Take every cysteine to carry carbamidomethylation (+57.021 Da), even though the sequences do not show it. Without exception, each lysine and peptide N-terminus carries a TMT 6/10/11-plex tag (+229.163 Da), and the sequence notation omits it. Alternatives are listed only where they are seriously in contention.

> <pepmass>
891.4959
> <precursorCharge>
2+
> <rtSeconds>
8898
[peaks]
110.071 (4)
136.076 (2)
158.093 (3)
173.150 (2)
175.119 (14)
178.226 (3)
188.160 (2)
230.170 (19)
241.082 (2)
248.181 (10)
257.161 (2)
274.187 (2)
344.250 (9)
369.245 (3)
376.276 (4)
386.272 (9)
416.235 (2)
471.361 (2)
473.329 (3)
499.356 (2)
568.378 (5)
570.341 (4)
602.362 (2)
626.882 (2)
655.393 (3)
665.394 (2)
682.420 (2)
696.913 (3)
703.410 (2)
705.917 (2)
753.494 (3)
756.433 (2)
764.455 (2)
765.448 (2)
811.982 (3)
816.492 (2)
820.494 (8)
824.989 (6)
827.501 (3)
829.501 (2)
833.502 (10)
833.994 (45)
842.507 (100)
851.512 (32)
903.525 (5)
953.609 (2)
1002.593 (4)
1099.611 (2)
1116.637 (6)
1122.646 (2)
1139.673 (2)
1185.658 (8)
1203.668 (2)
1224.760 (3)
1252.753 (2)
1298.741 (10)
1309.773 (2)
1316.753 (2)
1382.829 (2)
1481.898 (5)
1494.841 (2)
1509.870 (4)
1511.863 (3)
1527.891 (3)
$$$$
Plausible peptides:
1. RLS[+79.9663]NVSLTGLGTVR	99%
Precursor error: +0.5 ppm
Intensity explained: 53%
Bonds covered: 10 of 13
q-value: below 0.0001
Taxon: Mus musculus
Neutral mass: 1780.977 Da
Residues whose order the peaks leave open: G9-T12
Ion assignments:
- precursor-H3PO4^2, 842.507
- whole tag, 230.170
- y1, 175.119
- y13-H3PO4, 1298.741
- b1, 386.272
- y12-H3PO4, 1185.658
- y11, 1116.637
- b3-H3PO4, 568.378
- y9, 903.525
- b9-H3PO4^2, 570.341
- y10, 1002.593
- b11-H3PO4^2, 655.393
- y1-NH3, 158.093
- y2-NH3, 257.161
- b12-H3PO4^2, 705.917
- b9-H3PO4, 1139.673
- b4-H3PO4, 682.420
- y7, 703.410
- y11-NH3, 1099.611
- y8, 816.492
- y6, 602.362
- b2, 499.356
- a2, 471.361
- b11-H3PO4, 1309.773
- y2, 274.187
- b10-H3PO4^2, 626.882
- b10-H3PO4, 1252.753

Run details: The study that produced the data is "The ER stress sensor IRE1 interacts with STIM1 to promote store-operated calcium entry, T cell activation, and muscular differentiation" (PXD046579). Species: Mus musculus. Cleavage enzyme: trypsin. Data were collected with HCD fragmentation on Orbitrap Fusion Lumos.